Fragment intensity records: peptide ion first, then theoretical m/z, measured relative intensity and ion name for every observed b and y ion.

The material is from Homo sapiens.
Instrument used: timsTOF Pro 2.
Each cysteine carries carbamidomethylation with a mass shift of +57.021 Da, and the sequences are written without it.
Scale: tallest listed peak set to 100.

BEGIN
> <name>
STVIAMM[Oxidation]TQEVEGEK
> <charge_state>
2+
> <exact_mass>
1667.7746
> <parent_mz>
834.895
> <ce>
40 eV
|m/z|relative abundance|Ion|
|---|---|---|
|288.155|85|b3|
|401.239|100|b4|
|472.277|79|b5|
|561.288|71|y5|
|818.389|58|y7|
|919.437|40|y8|
|979.459|54|b9|
|1066.472|71|y9|
|1197.513|56|y10|
|1207.570|31|b11|
|1268.550|75|y11|
|1336.612|71|b12|
|1381.634|50|y12|
END

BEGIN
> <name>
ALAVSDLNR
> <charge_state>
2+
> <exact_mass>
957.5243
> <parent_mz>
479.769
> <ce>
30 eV
|m/z|relative abundance|Ion|
|---|---|---|
|256.166|6|b3|
|289.162|4|y2|
|355.234|5|b4|
|402.246|27|y3|
|442.266|4|b5|
|517.273|21|y4|
|557.293|5|b6|
|604.305|100|y5|
|670.377|3|b7|
|703.373|65|y6|
|774.410|99|y7|
|887.495|3|y8|
END

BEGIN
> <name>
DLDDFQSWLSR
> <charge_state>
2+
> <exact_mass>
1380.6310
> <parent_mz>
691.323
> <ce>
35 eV
|m/z|relative abundance|Ion|
|---|---|---|
|229.118|100|b2|
|344.145|72|b3|
|375.235|99|y3|
|459.172|54|b4|
|561.314|54|y4|
|648.346|61|y5|
|734.299|80|b6|
|776.405|69|y6|
|923.473|93|y7|
|1038.500|37|y8|
|1153.527|56|y9|
END

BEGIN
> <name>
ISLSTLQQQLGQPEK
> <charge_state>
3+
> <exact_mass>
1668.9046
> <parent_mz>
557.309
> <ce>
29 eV
|m/z|relative abundance|Ion|
|---|---|---|
|314.207|35|b3|
|373.208|42|y3|
|401.239|49|b4|
|502.287|43|b5|
|528.278|48|y9²⁺|
|558.288|100|y5|
|615.371|35|b6|
|671.372|31|y6|
|743.430|27|b7|
|799.431|38|y7|
|927.489|38|y8|
|1055.548|28|y9|
END

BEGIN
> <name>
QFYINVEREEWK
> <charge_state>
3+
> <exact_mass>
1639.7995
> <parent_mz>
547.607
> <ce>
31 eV
|m/z|relative abundance|Ion|
|---|---|---|
|276.134|16|b2|
|333.192|10|y2|
|374.193|21|y5²⁺|
|462.235|19|y3|
|488.248|23|y7²⁺|
|545.270|100|y8²⁺|
|590.293|24|b9²⁺|
|601.812|84|y9²⁺|
|666.325|11|b5|
|683.344|57|y10²⁺|
|747.378|14|y5|
|747.854|32|b11²⁺|
|756.878|34|y11²⁺|
|876.421|28|y6|
|975.489|4|y7|
|1089.532|18|y8|
|1202.616|12|y9|
END

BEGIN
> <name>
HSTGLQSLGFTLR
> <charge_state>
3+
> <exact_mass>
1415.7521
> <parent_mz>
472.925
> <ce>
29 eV
|m/z|relative abundance|Ion|
|---|---|---|
|383.167|41|b4|
|389.251|35|y3|
|496.251|80|b5|
|536.319|61|y4|
|593.341|100|y5|
|624.310|41|b6|
|706.425|19|y6|
|711.342|54|b7|
|793.457|30|y7|
|881.448|27|b9|
|921.515|17|y8|
END

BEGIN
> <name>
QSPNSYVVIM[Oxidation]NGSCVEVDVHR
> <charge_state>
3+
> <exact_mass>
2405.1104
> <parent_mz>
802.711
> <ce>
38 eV
|m/z|relative abundance|Ion|
|---|---|---|
|411.246|63|y3|
|427.230|100|y7²⁺|
|507.245|53|y8²⁺|
|526.273|57|y4|
|550.761|58|y9²⁺|
|625.342|69|y5|
|754.384|44|y6|
|766.353|26|y13²⁺|
|815.887|52|y14²⁺|
|853.453|88|y7|
|865.422|55|y15²⁺|
|875.426|38|b8|
|946.953|59|y16²⁺|
|990.469|54|y17²⁺|
|1013.483|34|y8|
|1096.017|61|y19²⁺|
END

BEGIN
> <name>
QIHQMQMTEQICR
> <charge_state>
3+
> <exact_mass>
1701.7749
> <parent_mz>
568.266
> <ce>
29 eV
|m/z|relative abundance|Ion|
|---|---|---|
|335.150|38|y2|
|379.209|23|b3|
|448.234|74|y3|
|449.207|34|b7²⁺|
|507.267|31|b4|
|533.244|50|y8²⁺|
|564.252|45|b9²⁺|
|576.292|57|y4|
|638.308|26|b5|
|705.335|100|y5|
|766.366|26|b6|
|806.383|70|y6|
|897.407|25|b7|
|937.423|26|y7|
END

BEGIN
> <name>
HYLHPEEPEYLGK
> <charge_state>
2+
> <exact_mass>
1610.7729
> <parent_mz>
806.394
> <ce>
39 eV
|m/z|relative abundance|Ion|
|---|---|---|
|301.130|63|b2|
|317.218|100|y3|
|414.214|97|b3|
|480.282|79|y4|
|551.273|60|b4|
|609.324|28|y5|
|706.377|34|y6|
|906.410|64|b7|
|1061.515|35|y9|
|1198.574|50|y10|
|1311.658|44|y11|
END